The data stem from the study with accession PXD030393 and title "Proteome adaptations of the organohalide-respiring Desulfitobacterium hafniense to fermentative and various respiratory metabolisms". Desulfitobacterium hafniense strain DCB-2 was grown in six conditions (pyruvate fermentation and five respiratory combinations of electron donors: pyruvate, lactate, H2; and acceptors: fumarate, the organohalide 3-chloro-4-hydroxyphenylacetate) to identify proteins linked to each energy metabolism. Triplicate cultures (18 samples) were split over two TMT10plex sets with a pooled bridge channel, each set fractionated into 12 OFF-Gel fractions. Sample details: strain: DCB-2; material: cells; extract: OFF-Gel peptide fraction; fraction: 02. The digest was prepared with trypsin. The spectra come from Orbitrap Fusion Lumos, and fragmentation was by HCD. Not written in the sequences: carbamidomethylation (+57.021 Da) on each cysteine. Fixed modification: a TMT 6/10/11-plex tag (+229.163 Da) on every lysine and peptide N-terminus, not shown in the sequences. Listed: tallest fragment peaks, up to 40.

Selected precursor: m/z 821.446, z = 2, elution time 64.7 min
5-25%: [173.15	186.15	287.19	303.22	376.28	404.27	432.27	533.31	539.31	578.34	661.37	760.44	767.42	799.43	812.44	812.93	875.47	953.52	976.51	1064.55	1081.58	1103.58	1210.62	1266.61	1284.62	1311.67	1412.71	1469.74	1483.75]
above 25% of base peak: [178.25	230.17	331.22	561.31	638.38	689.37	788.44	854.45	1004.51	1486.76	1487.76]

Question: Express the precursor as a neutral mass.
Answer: Mass (neutral) 1640.877 Da, computed as (m/z − 1.00728) × 2.

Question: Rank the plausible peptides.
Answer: TTEQVSEVM[Dioxidation]K, 90%

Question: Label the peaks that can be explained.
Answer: 376.28 (y1+); 539.31 (y2+); 638.38 (y3+); 767.42 (y4+); 854.45 (y5+); 953.52 (y6+); 1081.58 (y7+); 1210.62 (y8+); 1311.67 (y9+); 331.22 (b1+); 432.27 (b2+); 561.31 (b3+); 689.37 (b4+); 788.44 (b5+); 875.47 (b6+); 1004.51 (b7+); 1103.58 (b8+); 1266.61 (b9+); 1064.55 (y7-NH3+); 303.22 (a1+); 404.27 (a2+); 533.31 (a3+); 661.37 (a4+); 760.44 (a5+); 976.51 (a7+); 812.44 (p-H2O++); 812.93 (p-NH3++); 230.17 (intact tag)

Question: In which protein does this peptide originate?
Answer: FAD linked oxidase domain protein (Dhaf_4518, B8FWM1), residues 50 to 59.

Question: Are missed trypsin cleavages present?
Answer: Missed cleavages: none.

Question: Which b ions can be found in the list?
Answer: b1, b2, b3, b4, b5, b6, b7, b8 and b9.